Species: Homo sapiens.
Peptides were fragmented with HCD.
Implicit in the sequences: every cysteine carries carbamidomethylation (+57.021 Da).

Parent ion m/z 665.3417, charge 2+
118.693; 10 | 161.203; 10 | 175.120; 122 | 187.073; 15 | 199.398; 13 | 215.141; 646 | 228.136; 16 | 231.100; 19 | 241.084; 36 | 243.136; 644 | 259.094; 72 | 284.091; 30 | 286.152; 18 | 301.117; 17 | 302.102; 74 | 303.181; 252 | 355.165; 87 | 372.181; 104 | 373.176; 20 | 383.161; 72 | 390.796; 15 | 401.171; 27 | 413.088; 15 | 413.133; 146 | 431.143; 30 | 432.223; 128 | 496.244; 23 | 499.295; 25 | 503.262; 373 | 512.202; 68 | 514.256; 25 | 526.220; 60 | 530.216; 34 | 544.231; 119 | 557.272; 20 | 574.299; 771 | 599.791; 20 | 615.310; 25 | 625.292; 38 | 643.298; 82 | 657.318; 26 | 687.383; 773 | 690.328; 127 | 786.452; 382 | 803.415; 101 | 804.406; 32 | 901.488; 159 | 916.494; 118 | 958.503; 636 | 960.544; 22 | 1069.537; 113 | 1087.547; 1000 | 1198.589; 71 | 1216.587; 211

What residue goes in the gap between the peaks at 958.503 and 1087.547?
The match is glutamate (E): gap 129.044, residue mass 129.043.

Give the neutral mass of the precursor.
Neutral mass: 1328.669 Da; formula: (m/z − 1.00728) × 2.

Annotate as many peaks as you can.
* 1087.547 = y10
* 687.383 = y6
* 574.299 = y5
* 215.141 = a2
* 243.136 = b2
* 958.503 = y9
* 786.452 = y7
* 503.262 = y4
* 303.181 = y2
* 1216.587 = y11
* 901.488 = y8
* 432.223 = y3
* 175.120 = y1
* 544.231 = b5
* 1069.537 = y10-18
* 372.181 = b3
* 643.298 = b6
* 302.102 = int(EGD)
* 259.094 = int(EE)
* 1198.589 = y11-18
* 526.220 = b5-18
* 625.292 = b6-18
* 241.084 = int(EE-18)
* 431.143 = int(EEGD)
* 284.091 = int(EGD-18)
* 401.171 = int(EGDV)
* 599.791 = y11-18^2
* 557.272 = y5-17
* 231.100 = int(EE-28)
* 286.152 = y2-17
* 187.073 = int(EG)

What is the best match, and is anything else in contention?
{"IEEGDVLAAEQR": "secure"}

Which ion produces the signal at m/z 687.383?
The identity of the m/z 687.383 peak is y6: the last 6 residues (LAAEQR), charge 1+.

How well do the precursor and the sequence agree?
By calculation the m/z is 665.3359, which means an error of +8.7 ppm.